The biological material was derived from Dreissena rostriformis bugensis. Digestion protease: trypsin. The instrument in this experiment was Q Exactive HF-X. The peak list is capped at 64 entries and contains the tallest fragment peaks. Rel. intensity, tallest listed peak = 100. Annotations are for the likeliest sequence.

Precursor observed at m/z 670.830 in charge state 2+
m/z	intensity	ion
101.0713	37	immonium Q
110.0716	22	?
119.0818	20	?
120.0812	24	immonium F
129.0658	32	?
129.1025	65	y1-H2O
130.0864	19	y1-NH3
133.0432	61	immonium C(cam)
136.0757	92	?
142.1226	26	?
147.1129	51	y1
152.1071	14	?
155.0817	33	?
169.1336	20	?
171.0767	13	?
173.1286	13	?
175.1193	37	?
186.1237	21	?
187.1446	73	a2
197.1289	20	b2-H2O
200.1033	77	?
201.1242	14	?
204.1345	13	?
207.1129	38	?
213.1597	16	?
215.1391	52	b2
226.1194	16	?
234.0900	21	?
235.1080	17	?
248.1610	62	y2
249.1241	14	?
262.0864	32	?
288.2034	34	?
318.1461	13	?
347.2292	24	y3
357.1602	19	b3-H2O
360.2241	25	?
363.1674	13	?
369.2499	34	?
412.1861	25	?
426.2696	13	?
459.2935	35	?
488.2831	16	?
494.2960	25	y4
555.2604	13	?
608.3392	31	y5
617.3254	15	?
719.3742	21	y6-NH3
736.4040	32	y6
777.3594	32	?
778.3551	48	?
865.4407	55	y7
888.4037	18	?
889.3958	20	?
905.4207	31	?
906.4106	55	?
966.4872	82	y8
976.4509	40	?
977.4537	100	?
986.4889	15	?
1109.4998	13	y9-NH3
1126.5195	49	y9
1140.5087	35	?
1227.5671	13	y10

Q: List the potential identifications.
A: LTC(+57.02)TEQNFVTK (99%)

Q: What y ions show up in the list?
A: y1, y2, y3, y4, y5, y6, y7, y8, y9 and y10.

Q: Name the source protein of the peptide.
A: S-formylglutathione hydrolase (DPMN_143380, A0A9D4JJM2, Dreissena polymorpha), residues 84 to 94.

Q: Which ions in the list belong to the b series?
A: b2.